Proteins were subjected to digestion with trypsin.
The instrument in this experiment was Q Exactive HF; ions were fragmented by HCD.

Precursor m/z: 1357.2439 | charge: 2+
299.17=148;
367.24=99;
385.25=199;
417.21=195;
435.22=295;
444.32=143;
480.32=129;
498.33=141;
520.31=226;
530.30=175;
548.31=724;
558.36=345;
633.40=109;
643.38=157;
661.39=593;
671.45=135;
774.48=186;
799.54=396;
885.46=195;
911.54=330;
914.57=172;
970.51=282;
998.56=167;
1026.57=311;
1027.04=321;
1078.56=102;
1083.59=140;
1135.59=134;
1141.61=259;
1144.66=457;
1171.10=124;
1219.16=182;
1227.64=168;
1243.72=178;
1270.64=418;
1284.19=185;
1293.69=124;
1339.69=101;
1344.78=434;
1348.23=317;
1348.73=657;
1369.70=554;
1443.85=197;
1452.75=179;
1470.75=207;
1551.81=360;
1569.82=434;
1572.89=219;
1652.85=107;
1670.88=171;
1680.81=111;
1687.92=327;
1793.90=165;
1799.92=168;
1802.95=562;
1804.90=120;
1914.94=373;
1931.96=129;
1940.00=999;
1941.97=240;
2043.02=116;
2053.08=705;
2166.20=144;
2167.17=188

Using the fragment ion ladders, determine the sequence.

The precursor appears at m/z 1357.2439 with charge 2+; its neutral mass is 2712.473 Da.

For the y series, read from the C-terminus and start from water plus a proton (19.018):
y? 444.32: +425.30 = an open gap
y? 558.36: +114.04 = N
y? 671.45: +113.09 = L/I
y? 799.54: +128.09 = K
y? 914.57: +115.03 = D
y? 1144.66: +230.09 = perhaps E + T, or M + V (order unknown)
y? 1243.72: +99.06 = V
y? 1344.78: +101.06 = T
y? 1443.85: +99.07 = V
y? 1572.89: +129.04 = E
y? 1687.92: +115.03 = D
y? 1802.95: +115.03 = D
y? 1940.00: +137.05 = H
y? 2053.08: +113.08 = L/I
From the last y ion up to MH+: 660.40 = an open gap

b series, N-terminal end first, starting from the mass of a proton (1.007):
b? 435.22: +434.21 = an open gap
b? 548.31: +113.09 = L/I
b? 661.39: +113.08 = L/I
b? 774.48: +113.09 = L/I
b? 911.54: +137.06 = H
b? 1026.57: +115.03 = D
b? 1141.61: +115.04 = D
b? 1270.64: +129.03 = E
b? 1369.70: +99.06 = V
b? 1470.75: +101.05 = T
b? 1569.82: +99.07 = V
b? 1670.88: +101.06 = T
b? 1799.92: +129.04 = E
b? 1914.94: +115.02 = D
b? 2043.02: +128.08 = K

So far the sequence reads [434.21 Da]LLLHDDEVTVTEDKLN[425.30 Da], with masses in place of the unread parts. L is written for L/I.

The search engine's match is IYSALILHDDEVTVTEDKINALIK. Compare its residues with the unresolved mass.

IYSA weighs 434.217, for the gap of 434.21.
ALIK weighs 425.300, for the gap of 425.30.
Calculated mass 2712.459 Da; observed 2712.473 Da.

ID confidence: firm
What each peak is: 299.17 (internal-INA) | 385.25 (internal-SALI) | 417.21 (b4-18) | 435.22 (b4) | 444.32 (y4) | 520.31 (a5) | 530.30 (b5-18) | 548.31 (b5) | 558.36 (y5) | 633.40 (a6) | 643.38 (b6-18) | 661.39 (b6) | 671.45 (y6) | 774.48 (b7) | 799.54 (y7) | 911.54 (b8) | 914.57 (y8) | 970.51 (y17(2+)) | 1026.57 (b9) | 1027.04 (y18(2+)) | 1078.56 (b19(2+)) | 1083.59 (y19(2+)) | 1135.59 (b20(2+)) | 1141.61 (b10) | 1144.66 (y10) | 1171.10 (b21(2+)) | 1219.16 (y22(2+)) | 1227.64 (b22(2+)) | 1243.72 (y11) | 1270.64 (b11) | 1284.19 (b23(2+)) | 1344.78 (y12) | 1348.23 (parent-18(2+)) | 1348.73 (parent-17(2+)) | 1369.70 (b12) | 1443.85 (y13) | 1452.75 (b13-18) | 1470.75 (b13) | 1551.81 (b14-18) | 1569.82 (b14) | 1572.89 (y14) | 1652.85 (b15-18) | 1670.88 (b15) | 1687.92 (y15) | 1799.92 (b16) | 1802.95 (y16) | 1914.94 (b17) | 1940.00 (y17) | 2043.02 (b18) | 2053.08 (y18) | 2166.20 (y19)